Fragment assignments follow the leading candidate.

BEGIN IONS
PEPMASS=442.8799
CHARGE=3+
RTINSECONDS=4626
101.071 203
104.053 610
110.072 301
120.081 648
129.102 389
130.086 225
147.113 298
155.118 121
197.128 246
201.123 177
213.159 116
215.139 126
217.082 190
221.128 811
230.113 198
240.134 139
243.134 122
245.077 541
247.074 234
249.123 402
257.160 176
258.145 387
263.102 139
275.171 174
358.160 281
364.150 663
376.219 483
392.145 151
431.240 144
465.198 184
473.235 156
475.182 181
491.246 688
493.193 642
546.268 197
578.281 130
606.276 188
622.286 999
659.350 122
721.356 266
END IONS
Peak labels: imm(Q) = 101.071, imm(M) = 104.053, imm(F) = 120.081, y1-H2O = 129.102, y1-NH3 = 130.086, y1 = 147.113, internal IV = 213.159, internal EI-CO = 215.139, internal DT = 217.082, a2 = 221.128, internal TQ = 230.113, internal EI = 243.134, internal DE = 245.077, internal MD = 247.074, b2 = 249.123, y2-H2O = 257.160, y2-NH3 = 258.145, internal FD = 263.102, y2 = 275.171, internal DEI = 358.160, b3 = 364.150, y3 = 376.219, internal FDE = 392.145, a4 = 465.198, y4-H2O = 473.235, b4-H2O = 475.182, y4 = 491.246, b4 = 493.193, a5 = 578.281, b5 = 606.276, y5 = 622.286, y6 = 721.356
Interpretation: TFDEIVMDTQK
Reliability: firm, 99%
Runners-up: -
PTMs: none
Calculated mass: 1325.6173 Da
Mass error: +0.4 ppm
Explained intensity: 88%
Bonds covered: 9 of 10
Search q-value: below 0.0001
Protein match: Protein disulfide-isomerase A4 (PDIA4, E6ZII6)
Protein positions: 532-542
Organism: Dicentrarchus labrax

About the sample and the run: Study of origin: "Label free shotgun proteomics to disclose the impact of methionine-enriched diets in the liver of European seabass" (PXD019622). Sample source (organism): Dicentrarchus labrax. The sample: material: liver; time: 85 days of feeding. Protein cleavage by trypsin. Mass spectrometer used: Q Exactive.